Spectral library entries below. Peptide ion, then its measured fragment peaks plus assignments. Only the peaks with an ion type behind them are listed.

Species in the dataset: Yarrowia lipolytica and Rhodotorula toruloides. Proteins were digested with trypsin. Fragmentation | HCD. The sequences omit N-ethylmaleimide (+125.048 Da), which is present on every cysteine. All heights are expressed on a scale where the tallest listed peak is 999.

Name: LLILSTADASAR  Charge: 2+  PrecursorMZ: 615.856
[175.119,55] y1
[199.181,682] a2
[227.176,796] b2
[340.261,306] b3
[404.226,105] y4
[519.256,92] y5
[590.294,126] y6
[691.342,361] y7
[778.375,999] y8
[891.459,831] y9
[1004.545,465] y10
Certainty: firm